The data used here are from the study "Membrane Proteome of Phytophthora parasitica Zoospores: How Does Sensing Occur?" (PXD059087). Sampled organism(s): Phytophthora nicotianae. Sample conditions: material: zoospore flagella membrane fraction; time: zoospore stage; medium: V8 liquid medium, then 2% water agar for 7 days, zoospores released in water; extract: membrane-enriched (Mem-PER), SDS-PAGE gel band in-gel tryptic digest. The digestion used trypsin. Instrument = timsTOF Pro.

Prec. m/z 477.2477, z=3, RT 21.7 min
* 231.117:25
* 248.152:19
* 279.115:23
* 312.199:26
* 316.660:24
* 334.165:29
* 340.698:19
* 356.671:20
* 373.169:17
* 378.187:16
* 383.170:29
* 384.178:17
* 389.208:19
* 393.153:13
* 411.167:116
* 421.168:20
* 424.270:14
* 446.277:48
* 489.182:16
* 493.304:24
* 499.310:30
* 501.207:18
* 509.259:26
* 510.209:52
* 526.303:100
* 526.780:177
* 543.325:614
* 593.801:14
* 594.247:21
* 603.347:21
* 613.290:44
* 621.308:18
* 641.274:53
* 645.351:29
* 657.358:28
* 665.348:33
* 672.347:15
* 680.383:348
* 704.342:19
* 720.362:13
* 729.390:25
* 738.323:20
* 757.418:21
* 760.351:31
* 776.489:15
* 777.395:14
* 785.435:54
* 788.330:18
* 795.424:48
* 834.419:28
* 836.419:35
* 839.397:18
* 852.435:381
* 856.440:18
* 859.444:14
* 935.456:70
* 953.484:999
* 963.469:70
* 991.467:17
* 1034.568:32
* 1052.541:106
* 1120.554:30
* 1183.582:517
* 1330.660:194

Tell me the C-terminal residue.
Arginine [R].

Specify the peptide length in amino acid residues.
The peptide has 13 residues.

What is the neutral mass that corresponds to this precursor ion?
The m/z less the proton mass (1.00728), all multiplied by 3, is 1428.721 Da.

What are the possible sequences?
VFMVTGDHPLTGR
Estimated confidence: secure, 99%
Other candidates: none found

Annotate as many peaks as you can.
953.484 → y9
543.325 → y5
1183.582 → y11
852.435 → y8
680.383 → y6
1330.660 → y12
526.780 → y10²⁺
411.167 → int TGDH
1052.541 → y10
526.303 → y5-NH3
935.456 → y9-H2O
446.277 → y4
795.424 → y7
834.419 → y8-H2O
231.117 → int MV
279.115 → int FM
340.698 → y6²⁺
389.208 → y7-H2O²⁺
378.187 → b3
777.395 → y7-H2O

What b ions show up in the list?
b3.

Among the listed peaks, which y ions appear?
y4, y5, y6, y7, y8, y9, y10, y11 and y12.

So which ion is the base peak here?
At m/z 953.484: y9, corresponding to the last 9 residues (TGDHPLTGR), charge 1+.

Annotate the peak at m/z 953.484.
The peak at m/z 953.484 is the ion y9, which here means the last 9 residues (TGDHPLTGR), charge 1+.